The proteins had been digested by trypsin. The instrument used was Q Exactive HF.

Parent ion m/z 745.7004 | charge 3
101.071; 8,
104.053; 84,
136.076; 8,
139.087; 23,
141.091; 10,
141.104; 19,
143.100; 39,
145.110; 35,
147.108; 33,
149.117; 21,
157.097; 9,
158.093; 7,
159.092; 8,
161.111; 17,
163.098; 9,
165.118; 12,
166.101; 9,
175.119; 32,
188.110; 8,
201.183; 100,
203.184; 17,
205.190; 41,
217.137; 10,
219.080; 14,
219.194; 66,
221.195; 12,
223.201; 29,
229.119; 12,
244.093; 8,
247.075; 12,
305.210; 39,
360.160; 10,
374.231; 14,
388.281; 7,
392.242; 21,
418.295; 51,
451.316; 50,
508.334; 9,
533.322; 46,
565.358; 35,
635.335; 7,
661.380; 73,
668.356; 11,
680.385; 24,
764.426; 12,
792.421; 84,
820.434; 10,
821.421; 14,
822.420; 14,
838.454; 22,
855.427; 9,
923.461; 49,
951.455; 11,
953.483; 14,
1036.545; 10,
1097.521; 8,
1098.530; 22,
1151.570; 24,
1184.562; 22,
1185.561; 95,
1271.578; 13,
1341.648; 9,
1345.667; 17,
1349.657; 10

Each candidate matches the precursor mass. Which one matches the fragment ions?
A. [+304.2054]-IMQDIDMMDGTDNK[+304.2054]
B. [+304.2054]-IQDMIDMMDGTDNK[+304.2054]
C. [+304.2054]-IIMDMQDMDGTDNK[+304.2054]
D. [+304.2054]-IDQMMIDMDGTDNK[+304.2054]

Option D. Count of matched b and y ions: 8 for A, 9 for B, 8 for C and 12 for D.

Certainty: 99%
Matched peaks:
immonium Q 101.071
immonium M 104.053
tag ion 305.210
internal MID 360.160
b1 418.295
y1 451.316
b2 533.322
y2 565.358
b3 661.380
y3 680.385
a4 764.426
b4 792.421
y5-NH3 821.421
y5-NH3 13C 822.420
y5 838.454
b5 923.461
y6 953.483
b6 1036.545
b7 1151.570